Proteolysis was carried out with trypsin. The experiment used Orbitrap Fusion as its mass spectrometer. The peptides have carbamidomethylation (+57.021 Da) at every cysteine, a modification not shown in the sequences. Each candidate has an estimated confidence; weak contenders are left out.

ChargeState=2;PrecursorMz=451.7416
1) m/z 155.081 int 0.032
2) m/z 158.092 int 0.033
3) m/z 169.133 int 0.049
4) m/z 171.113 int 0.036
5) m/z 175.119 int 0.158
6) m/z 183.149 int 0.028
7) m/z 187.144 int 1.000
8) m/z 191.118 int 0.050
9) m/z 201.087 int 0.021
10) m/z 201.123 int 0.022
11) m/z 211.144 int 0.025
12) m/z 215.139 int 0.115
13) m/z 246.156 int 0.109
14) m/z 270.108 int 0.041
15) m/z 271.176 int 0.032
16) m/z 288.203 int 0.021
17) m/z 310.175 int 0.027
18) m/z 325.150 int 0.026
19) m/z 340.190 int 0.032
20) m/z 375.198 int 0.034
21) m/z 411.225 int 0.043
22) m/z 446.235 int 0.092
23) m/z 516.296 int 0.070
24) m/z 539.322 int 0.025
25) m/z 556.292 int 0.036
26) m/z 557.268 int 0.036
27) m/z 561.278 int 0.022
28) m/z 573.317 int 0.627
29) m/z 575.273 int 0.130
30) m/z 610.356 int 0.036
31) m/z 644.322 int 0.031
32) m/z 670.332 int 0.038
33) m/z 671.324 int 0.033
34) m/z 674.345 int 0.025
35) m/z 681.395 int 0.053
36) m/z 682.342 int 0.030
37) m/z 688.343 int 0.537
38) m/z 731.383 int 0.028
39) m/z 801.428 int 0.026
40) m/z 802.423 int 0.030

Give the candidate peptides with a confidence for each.
TLDGPMLR (0.99)

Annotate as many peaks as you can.
int GP 155.081 | y1-NH3 158.092 | y1 175.119 | a2 187.144 | b2 215.139 | int DGP 270.108 | y2-NH3 271.176 | y2 288.203 | y4 516.296 | y5-NH3 556.292 | y5 573.317 | y6-H2O 670.332 | y6-NH3 671.324 | y6 688.343 | y7 801.428
Likely co-fragmented peptide: VAAVWEAR (2+, m/z 451.25): b2 171.113 | y2 246.156 | y3 375.198 | y4 561.278 | y6 731.383 | y7 802.423